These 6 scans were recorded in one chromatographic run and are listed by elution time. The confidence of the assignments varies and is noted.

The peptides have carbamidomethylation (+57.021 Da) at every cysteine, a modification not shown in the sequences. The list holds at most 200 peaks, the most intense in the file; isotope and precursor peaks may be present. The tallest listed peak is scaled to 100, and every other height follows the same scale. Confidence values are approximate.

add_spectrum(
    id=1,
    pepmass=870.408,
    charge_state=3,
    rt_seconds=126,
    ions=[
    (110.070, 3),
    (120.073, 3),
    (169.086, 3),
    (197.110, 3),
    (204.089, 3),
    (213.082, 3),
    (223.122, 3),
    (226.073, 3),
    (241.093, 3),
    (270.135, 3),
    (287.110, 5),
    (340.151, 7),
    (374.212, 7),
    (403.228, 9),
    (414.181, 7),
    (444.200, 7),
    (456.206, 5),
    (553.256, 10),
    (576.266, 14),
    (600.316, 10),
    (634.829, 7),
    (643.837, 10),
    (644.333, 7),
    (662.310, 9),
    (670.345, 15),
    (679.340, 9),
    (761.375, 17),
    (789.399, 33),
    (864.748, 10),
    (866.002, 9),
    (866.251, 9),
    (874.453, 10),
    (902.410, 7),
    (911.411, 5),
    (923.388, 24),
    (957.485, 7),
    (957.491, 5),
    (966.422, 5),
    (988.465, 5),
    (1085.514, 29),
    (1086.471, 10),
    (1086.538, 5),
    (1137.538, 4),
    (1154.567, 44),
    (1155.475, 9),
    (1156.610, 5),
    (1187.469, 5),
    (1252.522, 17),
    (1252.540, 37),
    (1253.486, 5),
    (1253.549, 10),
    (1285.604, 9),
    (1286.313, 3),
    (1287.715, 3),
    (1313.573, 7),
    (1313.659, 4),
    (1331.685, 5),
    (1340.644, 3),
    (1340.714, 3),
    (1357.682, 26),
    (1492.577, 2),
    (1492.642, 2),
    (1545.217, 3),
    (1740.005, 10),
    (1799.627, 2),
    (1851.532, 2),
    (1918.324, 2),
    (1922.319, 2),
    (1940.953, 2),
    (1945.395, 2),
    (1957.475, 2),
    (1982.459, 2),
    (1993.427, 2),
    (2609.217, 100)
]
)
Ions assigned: 374.212 = y3; 576.266 = y5; 874.453 = y8; 988.465 = y9; 1155.475 = y10; 1252.540 = y11; 789.399 = b7; 957.491 = b9; 600.316 = b11^2+; 643.837 = b12^2+; 1357.682 = b13; 679.340 = b13^2+; 1154.567 = y11-H3PO4; 902.410 = y17-NH3^2+; 1086.538 = y21-H3PO4^2+; 634.829 = b12-H2O^2+; 1340.644 = b13-NH3; 670.345 = b13-H2O^2+; 864.748 = precursor-NH3^3+; 2609.217 = precursor; 110.070 = Imm-H; 1253.549 = y11 isotope
Candidate: TTHVNHVPALESAPS[Phospho]NGQLSDAQR
Match confidence: 90%

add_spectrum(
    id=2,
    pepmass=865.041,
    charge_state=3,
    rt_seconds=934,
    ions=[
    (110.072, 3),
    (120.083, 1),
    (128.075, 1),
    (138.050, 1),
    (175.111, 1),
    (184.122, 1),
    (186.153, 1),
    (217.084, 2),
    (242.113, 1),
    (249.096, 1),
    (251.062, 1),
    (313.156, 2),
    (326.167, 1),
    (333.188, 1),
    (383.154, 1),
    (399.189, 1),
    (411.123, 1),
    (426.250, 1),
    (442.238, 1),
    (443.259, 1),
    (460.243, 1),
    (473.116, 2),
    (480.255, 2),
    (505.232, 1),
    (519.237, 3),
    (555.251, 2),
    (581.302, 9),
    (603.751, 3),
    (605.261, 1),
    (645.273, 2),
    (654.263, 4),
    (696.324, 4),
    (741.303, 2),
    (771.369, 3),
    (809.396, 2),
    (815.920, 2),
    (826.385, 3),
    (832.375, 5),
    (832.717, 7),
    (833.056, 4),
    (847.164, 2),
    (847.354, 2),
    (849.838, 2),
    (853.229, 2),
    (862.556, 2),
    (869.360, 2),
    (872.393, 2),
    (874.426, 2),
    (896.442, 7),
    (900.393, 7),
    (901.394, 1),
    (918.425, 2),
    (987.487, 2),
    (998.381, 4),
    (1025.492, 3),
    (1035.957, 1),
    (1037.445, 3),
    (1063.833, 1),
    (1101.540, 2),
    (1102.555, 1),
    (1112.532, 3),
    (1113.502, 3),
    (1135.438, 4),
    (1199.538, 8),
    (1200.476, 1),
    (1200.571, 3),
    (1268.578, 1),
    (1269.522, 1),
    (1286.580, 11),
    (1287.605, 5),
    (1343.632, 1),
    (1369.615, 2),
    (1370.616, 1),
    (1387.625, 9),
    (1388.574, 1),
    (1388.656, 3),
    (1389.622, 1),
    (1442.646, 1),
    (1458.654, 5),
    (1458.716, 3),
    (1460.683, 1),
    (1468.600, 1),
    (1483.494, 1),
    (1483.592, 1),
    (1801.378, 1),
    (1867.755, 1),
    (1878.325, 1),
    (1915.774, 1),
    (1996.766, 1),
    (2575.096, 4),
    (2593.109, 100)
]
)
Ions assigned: 333.188 = y3; 480.255 = y4; 581.302 = y5; 696.324 = y6; 809.396 = y7; 896.442 = y8; 1025.492 = y9; 1112.532 = y10; 1199.538 = y11; 1286.580 = y12; 1387.625 = y13; 1458.654 = y14; 998.381 = b8; 1135.438 = b9; 603.751 = b10^2+; 654.263 = b11^2+; 741.303 = b13^2+; 1268.578 = y12-H2O; 1369.615 = y13-H2O; 313.156 = b3-H3PO4; 426.250 = b4-H3PO4; 771.369 = b7-H3PO4; 900.393 = b8-H3PO4; 1037.445 = b9-H3PO4; 519.237 = b9-H3PO4^2+; 645.273 = b11-H2O^2+; 832.375 = precursor-H3PO4^3+; 2593.109 = precursor; 110.072 = Imm-H; 120.083 = Imm-F; 832.717 = precursor-H3PO4^3+ isotope; 833.056 = precursor-H3PO4^3+ 2nd isotope; 901.394 = b8-H3PO4 isotope; 1370.616 = y13-H2O isotope
Candidate: S[Phospho]RSLESEEHATSSSESLDTFASR
Match confidence: 50%
Alternatives: SRS[Phospho]LESEEHATSSSESLDTFASR (40%); SRSLES[Phospho]EEHATSSSESLDTFASR (10%)
Localization is not certain.

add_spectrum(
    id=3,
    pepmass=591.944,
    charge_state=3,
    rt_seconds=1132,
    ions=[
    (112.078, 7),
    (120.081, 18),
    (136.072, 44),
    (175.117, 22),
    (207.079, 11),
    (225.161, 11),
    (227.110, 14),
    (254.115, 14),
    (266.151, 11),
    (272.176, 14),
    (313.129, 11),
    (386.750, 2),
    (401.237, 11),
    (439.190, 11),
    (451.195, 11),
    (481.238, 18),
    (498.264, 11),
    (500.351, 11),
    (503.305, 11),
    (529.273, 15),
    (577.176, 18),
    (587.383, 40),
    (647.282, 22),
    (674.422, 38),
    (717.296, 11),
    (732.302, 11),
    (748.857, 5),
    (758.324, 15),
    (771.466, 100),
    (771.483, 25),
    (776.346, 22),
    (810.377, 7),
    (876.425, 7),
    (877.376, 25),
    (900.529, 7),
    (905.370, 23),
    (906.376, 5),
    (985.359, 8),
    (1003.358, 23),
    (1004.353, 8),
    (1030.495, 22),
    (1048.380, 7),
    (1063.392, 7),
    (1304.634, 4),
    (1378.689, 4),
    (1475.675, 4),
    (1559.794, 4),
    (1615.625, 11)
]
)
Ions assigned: 175.117 = y1; 500.351 = y4; 587.383 = y5; 674.422 = y6; 771.466 = y7; 900.529 = y8; 748.857 = y13^2+; 1003.358 = b9; 776.346 = b8-H3PO4; 905.370 = b9-H3PO4; 985.359 = b9-H2O; 401.237 = internal SSLL; 136.072 = Imm-Y; 906.376 = b9-H3PO4 isotope; 1004.353 = b9 isotope
Candidate: GGYGRDS[Phospho]TEPSSLLVR
Match confidence: 60%
Alternatives: GGYGRDST[Phospho]EPSSLLVR (30%)
Localization is not certain.

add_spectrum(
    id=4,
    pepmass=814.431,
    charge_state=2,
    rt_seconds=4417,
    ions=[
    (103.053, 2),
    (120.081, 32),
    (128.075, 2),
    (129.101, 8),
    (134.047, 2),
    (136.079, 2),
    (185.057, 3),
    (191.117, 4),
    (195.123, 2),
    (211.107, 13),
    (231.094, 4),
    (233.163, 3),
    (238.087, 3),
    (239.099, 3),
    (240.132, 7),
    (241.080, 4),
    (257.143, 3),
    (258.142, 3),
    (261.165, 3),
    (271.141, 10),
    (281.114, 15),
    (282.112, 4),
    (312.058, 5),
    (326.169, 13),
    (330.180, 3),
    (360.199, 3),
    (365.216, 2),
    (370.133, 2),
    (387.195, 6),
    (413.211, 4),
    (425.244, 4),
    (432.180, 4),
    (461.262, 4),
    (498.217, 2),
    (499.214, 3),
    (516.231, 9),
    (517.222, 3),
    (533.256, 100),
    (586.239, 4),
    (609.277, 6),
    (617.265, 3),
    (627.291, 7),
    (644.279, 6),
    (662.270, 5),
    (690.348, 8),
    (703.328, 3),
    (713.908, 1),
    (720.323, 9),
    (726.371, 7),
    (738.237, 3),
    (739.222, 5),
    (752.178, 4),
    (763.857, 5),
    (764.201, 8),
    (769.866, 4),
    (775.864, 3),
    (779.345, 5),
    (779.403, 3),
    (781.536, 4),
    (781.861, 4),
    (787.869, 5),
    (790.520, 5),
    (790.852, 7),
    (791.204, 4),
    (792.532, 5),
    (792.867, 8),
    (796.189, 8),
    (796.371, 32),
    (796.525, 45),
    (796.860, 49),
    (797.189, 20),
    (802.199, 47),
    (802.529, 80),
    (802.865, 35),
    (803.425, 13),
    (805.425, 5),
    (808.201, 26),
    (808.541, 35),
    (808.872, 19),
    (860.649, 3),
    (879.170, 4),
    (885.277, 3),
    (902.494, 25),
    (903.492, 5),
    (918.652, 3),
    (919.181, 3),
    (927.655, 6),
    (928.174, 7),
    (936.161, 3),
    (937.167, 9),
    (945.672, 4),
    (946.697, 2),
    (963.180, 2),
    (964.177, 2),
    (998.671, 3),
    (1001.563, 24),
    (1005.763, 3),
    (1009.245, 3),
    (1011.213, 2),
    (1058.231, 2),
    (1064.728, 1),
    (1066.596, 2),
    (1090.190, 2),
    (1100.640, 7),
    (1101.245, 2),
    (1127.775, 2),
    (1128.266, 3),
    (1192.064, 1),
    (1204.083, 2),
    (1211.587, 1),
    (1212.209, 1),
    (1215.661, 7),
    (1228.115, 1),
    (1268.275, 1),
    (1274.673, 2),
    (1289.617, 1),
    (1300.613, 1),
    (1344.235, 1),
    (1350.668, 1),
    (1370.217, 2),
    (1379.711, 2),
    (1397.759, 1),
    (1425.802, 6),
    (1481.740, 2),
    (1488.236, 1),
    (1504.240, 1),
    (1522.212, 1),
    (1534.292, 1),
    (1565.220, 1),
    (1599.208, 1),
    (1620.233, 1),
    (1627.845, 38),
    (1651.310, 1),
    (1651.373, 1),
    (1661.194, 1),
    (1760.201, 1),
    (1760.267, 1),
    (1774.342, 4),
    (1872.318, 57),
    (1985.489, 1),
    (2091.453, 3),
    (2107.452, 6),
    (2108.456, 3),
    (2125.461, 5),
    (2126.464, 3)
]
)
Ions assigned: 690.348 = y7; 803.425 = y8; 902.494 = y9; 1001.563 = y10; 1100.640 = y11; 1215.661 = y12; 1425.802 = y14; 413.211 = b4; 627.291 = b6; 726.371 = b7; 1481.740 = b15; 185.057 = b2-H2O; 282.112 = b3-H2O; 609.277 = b6-H2O; 805.425 = precursor-H2O^2+; 903.492 = y9 isotope
Candidate: DSPLDVVVINDTGGVK
Match confidence: 90%

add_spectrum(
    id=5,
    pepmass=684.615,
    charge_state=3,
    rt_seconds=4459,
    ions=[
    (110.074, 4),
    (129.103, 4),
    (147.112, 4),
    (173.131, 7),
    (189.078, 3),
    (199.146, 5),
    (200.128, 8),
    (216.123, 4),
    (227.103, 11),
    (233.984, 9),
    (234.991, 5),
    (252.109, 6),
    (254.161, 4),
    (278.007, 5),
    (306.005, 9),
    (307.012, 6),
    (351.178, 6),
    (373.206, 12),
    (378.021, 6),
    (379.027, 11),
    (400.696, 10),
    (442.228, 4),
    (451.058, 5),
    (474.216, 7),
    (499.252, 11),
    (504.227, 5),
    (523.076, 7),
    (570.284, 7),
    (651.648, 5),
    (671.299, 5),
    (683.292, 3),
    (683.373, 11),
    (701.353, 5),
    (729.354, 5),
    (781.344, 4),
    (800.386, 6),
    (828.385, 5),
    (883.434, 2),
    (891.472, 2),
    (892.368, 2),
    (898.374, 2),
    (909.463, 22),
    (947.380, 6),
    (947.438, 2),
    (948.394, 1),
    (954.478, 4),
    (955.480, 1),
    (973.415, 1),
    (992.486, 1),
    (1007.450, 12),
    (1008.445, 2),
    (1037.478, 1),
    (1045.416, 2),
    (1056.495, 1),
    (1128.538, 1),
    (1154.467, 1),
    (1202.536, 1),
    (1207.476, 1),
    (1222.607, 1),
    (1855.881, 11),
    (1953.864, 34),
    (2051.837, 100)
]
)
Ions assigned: 147.112 = y1; 373.206 = y3; 781.344 = y7; 1007.450 = y9; 504.227 = y9^2+; 1154.467 = y10; 898.374 = b8; 129.103 = y1-H2O; 442.228 = y4-H3PO4; 499.252 = y5-H3PO4; 570.284 = y6-H3PO4; 892.368 = y8-H2O; 909.463 = y9-H3PO4; 1056.495 = y10-H3PO4; 729.354 = b7-H3PO4; 800.386 = b8-H3PO4; 400.696 = b8-H3PO4^2+; 474.216 = b9-H3PO4^2+; 1207.476 = b11-CH4SO; 173.131 = a2; 110.074 = Imm-H; 1008.445 = y9 isotope
Candidate: TVS[Phospho]HGQHAM[Oxidation]PELAGS[Phospho]PEK
Match confidence: 55%
Alternatives: T[Phospho]VSHGQHAM[Oxidation]PELAGS[Phospho]PEK (45%)
Localization is not certain.

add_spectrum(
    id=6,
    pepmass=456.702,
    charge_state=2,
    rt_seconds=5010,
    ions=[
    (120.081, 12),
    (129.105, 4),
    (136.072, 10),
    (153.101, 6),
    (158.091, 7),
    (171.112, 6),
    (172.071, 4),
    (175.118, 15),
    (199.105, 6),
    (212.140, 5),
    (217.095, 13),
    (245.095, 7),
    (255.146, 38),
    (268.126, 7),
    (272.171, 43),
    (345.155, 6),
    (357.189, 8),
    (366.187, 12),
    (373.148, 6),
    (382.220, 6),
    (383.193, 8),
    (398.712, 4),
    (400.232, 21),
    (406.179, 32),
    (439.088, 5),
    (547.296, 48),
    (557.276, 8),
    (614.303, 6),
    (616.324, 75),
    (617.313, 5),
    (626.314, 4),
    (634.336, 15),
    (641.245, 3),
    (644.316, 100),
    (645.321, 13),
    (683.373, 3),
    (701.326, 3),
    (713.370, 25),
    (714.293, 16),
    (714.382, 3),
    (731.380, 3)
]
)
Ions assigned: 175.118 = y1; 272.171 = y2; 400.232 = y3; 547.296 = y4; 714.293 = y5; 406.179 = y6^2+; 199.105 = b2; 158.091 = y1-NH3; 255.146 = y2-NH3; 382.220 = y3-H2O; 616.324 = y5-H3PO4; 713.370 = y6-H3PO4; 357.189 = y6-H3PO4^2+; 268.126 = b3-H3PO4; 171.112 = a2; 120.081 = Imm-F
Candidate: TPS[Phospho]FQPR
Match confidence: 99%

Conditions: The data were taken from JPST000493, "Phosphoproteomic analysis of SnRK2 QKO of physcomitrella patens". Conditions of this sample: organism: Physcomitrella patens. Protease used: trypsin. For these measurements the instrument was TripleTOF 5600.